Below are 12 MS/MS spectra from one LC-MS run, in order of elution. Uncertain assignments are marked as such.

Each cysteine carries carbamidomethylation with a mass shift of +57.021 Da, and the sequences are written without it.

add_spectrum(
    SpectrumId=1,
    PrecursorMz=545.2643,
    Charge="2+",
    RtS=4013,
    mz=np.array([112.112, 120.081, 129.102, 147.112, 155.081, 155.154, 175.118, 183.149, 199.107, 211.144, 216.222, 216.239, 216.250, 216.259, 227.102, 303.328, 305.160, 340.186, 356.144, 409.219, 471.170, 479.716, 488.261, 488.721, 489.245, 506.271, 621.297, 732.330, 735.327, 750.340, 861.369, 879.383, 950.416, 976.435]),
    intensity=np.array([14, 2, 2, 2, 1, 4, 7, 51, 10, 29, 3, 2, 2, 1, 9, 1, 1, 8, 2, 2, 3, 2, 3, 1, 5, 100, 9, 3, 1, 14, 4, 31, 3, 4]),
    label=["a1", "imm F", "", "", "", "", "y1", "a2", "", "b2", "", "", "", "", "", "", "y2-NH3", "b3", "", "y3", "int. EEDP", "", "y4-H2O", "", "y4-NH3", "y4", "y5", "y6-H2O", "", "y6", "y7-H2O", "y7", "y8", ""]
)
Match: [+26.0157]-LAEEDPSFR
Confidence: moderate
Measured neutral mass: 1088.514 Da

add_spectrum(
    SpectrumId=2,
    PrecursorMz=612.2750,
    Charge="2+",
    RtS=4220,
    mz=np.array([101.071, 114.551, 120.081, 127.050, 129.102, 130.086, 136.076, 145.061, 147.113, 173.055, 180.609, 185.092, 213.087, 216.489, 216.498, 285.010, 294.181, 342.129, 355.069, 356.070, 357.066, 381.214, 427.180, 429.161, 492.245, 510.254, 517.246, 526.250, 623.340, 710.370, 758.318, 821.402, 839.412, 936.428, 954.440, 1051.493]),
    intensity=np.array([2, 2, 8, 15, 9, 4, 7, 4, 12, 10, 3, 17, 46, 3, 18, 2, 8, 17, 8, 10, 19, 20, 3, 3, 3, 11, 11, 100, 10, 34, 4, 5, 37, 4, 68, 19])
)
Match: none found
Measured neutral mass: 1222.535 Da

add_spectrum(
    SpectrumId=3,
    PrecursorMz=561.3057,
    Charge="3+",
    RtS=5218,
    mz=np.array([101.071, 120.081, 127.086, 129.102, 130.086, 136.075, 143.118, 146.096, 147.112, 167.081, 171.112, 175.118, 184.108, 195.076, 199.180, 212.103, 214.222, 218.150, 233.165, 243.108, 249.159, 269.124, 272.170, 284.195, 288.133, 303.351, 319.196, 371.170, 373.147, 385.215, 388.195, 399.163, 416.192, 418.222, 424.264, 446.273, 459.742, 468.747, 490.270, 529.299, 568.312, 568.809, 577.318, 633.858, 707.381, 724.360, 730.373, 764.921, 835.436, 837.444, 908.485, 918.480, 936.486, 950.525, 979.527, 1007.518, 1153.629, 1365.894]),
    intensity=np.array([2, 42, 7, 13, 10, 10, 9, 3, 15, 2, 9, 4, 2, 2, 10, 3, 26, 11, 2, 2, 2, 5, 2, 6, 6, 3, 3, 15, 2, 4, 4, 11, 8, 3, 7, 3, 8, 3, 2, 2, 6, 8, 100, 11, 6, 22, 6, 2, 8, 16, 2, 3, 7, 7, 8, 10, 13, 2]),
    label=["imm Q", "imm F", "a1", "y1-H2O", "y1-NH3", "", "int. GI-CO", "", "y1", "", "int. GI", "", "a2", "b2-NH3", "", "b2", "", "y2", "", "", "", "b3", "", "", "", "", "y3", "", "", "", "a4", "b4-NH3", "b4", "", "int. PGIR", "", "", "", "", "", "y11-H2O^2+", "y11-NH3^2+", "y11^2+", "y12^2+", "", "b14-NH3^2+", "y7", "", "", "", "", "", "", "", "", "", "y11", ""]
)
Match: [+26.0157]-QGGFIPGIRPGEQTAK
Confidence: high
Calculated monoisotopic mass: 1680.8948 Da
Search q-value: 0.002
From protein: Protein translocase subunit SecY (secY, B9L6L4)
Measured neutral mass: 1680.895 Da

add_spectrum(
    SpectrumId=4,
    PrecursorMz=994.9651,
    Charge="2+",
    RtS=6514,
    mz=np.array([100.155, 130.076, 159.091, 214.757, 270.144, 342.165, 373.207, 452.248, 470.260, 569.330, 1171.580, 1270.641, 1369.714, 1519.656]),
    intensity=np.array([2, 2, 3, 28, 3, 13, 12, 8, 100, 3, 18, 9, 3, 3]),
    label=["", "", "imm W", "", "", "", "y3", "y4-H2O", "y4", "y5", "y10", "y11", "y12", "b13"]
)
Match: WN[+0.9840]GTCVVNTNCIVPPEK
Confidence: high
Calculated monoisotopic mass: 1987.9132 Da
From protein: Hydroxylamine reductase (hcp, B9LA15)
Measured neutral mass: 1987.916 Da

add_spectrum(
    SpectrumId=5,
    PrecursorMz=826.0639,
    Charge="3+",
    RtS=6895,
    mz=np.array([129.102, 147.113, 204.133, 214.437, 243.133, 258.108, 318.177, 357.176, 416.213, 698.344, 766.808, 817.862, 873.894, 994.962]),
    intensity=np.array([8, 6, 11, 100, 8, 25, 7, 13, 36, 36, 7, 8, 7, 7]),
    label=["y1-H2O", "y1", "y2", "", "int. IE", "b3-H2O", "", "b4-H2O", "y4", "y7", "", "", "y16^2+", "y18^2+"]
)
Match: TSSVIEIISEEKEDAM[+15.9949]PANPN[+0.9840]GK
Confidence: high
Calculated monoisotopic mass: 2475.1687 Da
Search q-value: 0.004
From protein: Fructose-1,6-bisphosphatase class 1 (fbp, B9L5J9)
Measured neutral mass: 2475.170 Da

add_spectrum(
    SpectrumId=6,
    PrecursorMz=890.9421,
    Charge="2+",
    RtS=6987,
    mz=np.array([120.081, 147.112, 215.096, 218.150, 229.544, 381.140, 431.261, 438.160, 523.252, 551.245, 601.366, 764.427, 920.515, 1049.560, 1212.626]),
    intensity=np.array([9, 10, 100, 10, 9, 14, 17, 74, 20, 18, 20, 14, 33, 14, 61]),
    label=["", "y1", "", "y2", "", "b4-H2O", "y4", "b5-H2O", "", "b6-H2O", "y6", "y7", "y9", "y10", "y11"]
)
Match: EPN[+0.9840]GGIYEGVYGINVAK
Confidence: high
Calculated monoisotopic mass: 1779.8679 Da
From protein: Chemotaxis protein ec 2.7.3 (NAMH_0361, B9L826)
Measured neutral mass: 1779.870 Da

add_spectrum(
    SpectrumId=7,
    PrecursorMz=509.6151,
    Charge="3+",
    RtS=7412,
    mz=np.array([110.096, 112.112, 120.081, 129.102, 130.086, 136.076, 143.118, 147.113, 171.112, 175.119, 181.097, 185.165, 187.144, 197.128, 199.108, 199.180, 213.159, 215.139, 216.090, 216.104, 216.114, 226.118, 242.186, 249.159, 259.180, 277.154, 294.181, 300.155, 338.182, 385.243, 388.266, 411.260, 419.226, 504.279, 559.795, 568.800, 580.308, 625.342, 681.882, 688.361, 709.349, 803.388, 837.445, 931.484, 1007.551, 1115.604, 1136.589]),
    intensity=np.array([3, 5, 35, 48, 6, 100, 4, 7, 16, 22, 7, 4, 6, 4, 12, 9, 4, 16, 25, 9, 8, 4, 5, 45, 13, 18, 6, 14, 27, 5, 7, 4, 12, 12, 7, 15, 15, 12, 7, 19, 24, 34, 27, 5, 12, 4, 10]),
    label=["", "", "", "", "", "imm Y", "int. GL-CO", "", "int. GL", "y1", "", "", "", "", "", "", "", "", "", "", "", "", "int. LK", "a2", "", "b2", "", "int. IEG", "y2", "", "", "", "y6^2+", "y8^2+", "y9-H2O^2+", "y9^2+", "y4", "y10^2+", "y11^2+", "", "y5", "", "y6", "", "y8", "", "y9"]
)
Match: YLIEGLKELEYR with an M+1 precursor
Confidence: very high
Calculated monoisotopic mass: 1524.8188 Da
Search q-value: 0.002
From protein: Glutamine--fructose-6-phosphate aminotransferase [isomerizing] (glmS, B9L6I4)
Measured neutral mass: 1525.823 Da (M+1 peak)

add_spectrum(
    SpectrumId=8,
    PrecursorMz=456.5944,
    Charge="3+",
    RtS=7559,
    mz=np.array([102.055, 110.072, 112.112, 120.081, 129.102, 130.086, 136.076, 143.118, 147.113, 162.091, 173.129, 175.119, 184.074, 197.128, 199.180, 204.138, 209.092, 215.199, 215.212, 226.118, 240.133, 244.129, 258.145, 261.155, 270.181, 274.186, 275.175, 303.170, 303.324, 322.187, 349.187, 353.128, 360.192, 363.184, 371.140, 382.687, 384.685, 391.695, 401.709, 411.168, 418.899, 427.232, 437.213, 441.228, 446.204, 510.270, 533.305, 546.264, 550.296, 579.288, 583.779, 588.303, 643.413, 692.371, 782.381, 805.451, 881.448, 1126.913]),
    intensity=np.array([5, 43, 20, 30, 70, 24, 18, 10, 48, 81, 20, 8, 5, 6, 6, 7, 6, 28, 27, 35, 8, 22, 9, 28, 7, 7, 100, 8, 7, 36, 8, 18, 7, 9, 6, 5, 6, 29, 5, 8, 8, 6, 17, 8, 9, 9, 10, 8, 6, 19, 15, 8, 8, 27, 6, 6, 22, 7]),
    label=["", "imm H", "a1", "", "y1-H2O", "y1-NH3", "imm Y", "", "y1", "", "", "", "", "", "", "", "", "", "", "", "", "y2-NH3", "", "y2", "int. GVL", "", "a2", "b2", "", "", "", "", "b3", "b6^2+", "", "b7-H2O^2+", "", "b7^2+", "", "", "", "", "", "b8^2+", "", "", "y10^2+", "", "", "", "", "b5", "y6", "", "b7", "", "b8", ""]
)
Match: [+26.0157]-LYGIDHGVLINK
Confidence: high
Calculated monoisotopic mass: 1366.7609 Da
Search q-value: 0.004
From protein: Serine protease (NAMH_0044, B9L778)
Measured neutral mass: 1366.761 Da

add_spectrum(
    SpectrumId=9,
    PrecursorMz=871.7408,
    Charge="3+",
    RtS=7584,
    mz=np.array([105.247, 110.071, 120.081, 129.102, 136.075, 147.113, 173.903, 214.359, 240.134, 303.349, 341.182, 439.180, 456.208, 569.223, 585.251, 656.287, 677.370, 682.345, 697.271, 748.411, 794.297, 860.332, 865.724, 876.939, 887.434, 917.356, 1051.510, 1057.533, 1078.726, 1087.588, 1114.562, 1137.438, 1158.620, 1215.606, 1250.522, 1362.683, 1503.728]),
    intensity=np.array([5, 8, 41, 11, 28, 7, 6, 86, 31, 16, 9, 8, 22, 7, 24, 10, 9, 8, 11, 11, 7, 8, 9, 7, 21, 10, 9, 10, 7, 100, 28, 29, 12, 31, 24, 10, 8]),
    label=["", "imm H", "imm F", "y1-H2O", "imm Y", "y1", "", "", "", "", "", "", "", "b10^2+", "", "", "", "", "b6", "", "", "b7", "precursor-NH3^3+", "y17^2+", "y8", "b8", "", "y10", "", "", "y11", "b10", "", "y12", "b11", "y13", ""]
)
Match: DVCHNAYGYGLFTGGLGFHEAAQK with an M+1 precursor
Confidence: high
Calculated monoisotopic mass: 2611.1914 Da
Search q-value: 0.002
From protein: Phenylacetate-coenzyme A ligase (NAMH_0989, B9L9T1)
Measured neutral mass: 2612.201 Da (M+1 peak)

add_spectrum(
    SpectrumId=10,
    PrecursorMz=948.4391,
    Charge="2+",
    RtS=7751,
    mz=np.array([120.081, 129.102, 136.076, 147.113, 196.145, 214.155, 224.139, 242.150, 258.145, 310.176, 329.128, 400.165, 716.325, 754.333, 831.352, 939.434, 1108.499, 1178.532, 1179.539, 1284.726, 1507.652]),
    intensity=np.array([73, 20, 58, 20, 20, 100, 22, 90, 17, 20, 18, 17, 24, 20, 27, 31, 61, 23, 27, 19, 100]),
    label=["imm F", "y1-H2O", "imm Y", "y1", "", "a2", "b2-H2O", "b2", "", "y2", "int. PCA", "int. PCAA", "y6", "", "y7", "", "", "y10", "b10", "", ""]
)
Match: QIFPCAAYLDGEYGYK with an M+1 precursor
Confidence: high
Calculated monoisotopic mass: 1893.8607 Da
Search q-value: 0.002
From protein: Malate dehydrogenase (mdh, B9L5I9)
Measured neutral mass: 1894.864 Da (M+1 peak)

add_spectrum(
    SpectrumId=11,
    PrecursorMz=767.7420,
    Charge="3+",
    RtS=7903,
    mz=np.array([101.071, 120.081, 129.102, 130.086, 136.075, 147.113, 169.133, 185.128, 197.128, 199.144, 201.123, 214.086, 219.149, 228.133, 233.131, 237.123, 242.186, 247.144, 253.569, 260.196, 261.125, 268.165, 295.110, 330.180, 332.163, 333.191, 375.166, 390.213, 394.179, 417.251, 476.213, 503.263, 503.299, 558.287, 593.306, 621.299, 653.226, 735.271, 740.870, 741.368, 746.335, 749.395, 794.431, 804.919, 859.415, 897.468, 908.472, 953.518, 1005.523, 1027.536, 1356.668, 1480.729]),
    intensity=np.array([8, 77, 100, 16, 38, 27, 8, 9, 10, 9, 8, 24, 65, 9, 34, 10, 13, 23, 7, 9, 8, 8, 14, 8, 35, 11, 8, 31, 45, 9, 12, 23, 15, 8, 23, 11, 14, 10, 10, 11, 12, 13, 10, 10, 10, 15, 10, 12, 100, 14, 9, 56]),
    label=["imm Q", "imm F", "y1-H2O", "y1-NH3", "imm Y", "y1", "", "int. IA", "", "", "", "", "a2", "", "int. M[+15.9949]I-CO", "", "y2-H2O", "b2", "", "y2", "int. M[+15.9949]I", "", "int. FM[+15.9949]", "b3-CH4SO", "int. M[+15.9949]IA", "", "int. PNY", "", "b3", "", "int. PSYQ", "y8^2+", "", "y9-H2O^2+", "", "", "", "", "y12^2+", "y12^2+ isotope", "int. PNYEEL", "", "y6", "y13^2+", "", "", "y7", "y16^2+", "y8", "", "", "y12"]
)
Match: VFM[+15.9949]IAIKPSYQPNYEELIK with an M+2 precursor
Confidence: very high
Calculated monoisotopic mass: 2298.1970 Da
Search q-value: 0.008
From protein: Motility protein A-flagellar motor component (NAMH_1162, B9LAA0)
Measured neutral mass: 2300.204 Da (M+2 peak)

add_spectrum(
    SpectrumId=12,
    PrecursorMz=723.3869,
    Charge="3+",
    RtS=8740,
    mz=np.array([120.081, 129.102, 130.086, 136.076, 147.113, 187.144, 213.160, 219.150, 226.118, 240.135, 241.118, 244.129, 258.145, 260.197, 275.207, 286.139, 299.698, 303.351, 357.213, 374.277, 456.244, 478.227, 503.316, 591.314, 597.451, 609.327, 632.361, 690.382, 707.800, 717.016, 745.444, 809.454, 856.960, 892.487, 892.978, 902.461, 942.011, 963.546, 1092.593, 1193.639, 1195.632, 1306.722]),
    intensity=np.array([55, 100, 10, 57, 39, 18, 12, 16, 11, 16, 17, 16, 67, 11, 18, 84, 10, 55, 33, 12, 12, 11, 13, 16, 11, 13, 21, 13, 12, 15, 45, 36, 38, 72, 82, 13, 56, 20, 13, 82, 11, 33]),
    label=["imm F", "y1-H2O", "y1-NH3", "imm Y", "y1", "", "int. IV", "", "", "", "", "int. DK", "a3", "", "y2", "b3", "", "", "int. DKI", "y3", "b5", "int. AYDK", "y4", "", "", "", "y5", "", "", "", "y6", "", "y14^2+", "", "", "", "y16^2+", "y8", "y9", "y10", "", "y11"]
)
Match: N[+0.9840]GIVAYDKITEAFLEEVKK
Confidence: high
Calculated monoisotopic mass: 2167.1413 Da
From protein: 3-isopropylmalate dehydratase large subunit (leuC, B9L6Y8)
Measured neutral mass: 2167.139 Da

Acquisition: Sampled organism(s): Nautilia sp. PV-1. Cells lysed in Laemmli buffer with sonication and urea, SDS-PAGE gel bands trypsin-digested, peptides desalted on a precolumn and separated on a 75 µm nano column; label-free spectral counting on Q Exactive HF with nanoelectrospray. Recorded for this sample: strain: PV-1; material: cells; genome: NZ_CP026530. Protein digestion was performed with trypsin. The instrument was Q Exactive HF.